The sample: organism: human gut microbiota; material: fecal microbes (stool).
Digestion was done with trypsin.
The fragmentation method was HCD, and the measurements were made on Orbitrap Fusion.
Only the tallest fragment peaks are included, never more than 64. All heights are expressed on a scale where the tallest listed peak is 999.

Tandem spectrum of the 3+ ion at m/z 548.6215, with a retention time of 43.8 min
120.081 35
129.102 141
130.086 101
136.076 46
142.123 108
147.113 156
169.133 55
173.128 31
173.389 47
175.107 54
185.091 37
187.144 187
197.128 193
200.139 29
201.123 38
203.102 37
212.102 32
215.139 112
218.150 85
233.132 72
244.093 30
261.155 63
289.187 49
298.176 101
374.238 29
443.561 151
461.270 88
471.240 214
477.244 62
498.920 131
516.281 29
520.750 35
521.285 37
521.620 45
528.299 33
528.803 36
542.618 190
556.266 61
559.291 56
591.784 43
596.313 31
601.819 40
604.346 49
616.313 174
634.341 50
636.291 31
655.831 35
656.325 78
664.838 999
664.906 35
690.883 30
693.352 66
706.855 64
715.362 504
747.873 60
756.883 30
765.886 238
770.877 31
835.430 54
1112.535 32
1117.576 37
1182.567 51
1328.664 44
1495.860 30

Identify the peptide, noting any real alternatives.
ITTPNENNRPFAAAK (very high, 99%)

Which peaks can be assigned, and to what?
120.081 = Imm-F, 129.102 = y1-H2O, 130.086 = y1-NH3, 147.113 = y1, 175.107 = int. TT-CO, 185.091 = int. TT-H2O, 187.144 = a2, 197.128 = b2-H2O, 200.139 = y2-H2O, 201.123 = y2-NH3, 203.102 = int. TT, 212.102 = int. PN, 215.139 = b2, 218.150 = y2, 244.093 = int. NE, 289.187 = y3, 298.176 = b3-H2O, 443.561 = y12^3+, 477.244 = y13^3+, 542.618 = p-H2O^3+, 559.291 = y10^2+, 604.346 = y6, 616.313 = y11^2+, 655.831 = y12-H2O^2+, 656.325 = b6, 664.838 = y12^2+, 706.855 = y13-NH3^2+, 715.362 = y13^2+, 756.883 = y14-H2O^2+, 765.886 = y14^2+, 1117.576 = y10, 1328.664 = y12